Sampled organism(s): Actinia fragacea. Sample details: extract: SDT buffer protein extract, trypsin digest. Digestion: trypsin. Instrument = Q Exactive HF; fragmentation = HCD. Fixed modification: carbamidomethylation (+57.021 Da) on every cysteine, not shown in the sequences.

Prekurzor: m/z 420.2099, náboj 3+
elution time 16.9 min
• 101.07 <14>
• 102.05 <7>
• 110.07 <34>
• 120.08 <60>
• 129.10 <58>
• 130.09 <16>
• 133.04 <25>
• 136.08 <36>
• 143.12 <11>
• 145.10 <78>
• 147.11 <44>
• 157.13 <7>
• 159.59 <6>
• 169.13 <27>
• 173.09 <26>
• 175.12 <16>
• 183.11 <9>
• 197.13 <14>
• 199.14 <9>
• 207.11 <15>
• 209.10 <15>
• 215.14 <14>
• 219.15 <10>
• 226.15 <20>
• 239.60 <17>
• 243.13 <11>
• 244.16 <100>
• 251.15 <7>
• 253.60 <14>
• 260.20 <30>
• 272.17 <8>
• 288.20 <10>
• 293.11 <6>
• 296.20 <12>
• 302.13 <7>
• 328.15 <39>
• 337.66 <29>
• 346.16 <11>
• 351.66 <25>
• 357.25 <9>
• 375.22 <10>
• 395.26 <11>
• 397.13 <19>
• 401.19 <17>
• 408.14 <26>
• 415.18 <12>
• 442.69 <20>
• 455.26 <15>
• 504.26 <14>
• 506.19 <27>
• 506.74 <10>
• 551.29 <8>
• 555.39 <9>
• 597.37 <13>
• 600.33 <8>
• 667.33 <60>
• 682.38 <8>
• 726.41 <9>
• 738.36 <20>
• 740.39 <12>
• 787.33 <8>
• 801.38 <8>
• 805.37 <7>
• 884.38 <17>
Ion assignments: 102.05 [imm. E] | 110.07 [imm. H] | 120.08 [imm. F] | 133.04 [imm. C(cam)] | 175.12 [y1] | 219.15 [a2] | 442.69 [y6 2+] | 455.26 [b4-NH3] | 506.74 [y7 2+] | 787.33 [y5] | 884.38 [y6]
Proposed peptide: FVKPCEHWR
Probability: 60%
Next best: none close